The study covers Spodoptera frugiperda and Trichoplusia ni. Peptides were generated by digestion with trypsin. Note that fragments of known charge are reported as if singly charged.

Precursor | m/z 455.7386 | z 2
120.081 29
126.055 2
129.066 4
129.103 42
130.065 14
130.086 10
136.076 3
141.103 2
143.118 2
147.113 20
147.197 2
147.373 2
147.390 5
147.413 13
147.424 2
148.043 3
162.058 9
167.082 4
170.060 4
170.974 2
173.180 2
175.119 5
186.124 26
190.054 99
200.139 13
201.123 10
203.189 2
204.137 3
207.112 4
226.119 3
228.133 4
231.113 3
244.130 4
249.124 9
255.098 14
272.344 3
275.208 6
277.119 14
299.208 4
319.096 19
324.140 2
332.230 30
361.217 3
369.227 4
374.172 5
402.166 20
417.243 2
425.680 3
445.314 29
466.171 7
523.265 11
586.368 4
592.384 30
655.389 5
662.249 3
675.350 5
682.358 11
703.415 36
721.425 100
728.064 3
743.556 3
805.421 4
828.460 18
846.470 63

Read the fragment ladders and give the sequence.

The precursor at m/z 455.7386, charge 2+, has a neutral mass of 909.463 Da.

y series, reading in from the C-terminus, initial value water plus a proton (19.018):
y1 147.113: +128.095 = K
y2 275.208: +128.095 = K
y3 332.230: +57.022 = G
y4 445.314: +113.084 = L/I
y5 592.384: +147.070 = F
y6 721.425: +129.041 = E
MH+ exceeds the last y ion by 189.04, corresponding to M(+15.99) with the terminal +42.01

Start at 1.007 (a proton) and follow the b series from the N-terminus:
b1 190.054: +189.047 = M(+15.99) with the terminal +42.01
b2 319.096: +129.042 = E

matched_peptide = [+42.0106]-M[+15.9949]EFLGKK; calculated_mass = 909.463 Da. Telling L from I takes more than these masses.

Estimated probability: 99%
Peak identities: 120.081: imm F | 129.103: y1-H2O | 130.086: y1-NH3 | 147.113: y1 | 162.058: a1 | 186.124: internal-GK | 190.054: b1 | 249.124: internal-EF-CO | 255.098: b2-CH4SO | 275.208: y2 | 277.119: internal-EF | 299.208: internal-LGK | 319.096: b2 | 332.230: y3 | 361.217: y6^2+ | 374.172: b6-NH3^2+ | 402.166: b3-CH4SO | 445.314: y4 | 592.384: y5 | 703.415: y6-H2O | 721.425: y6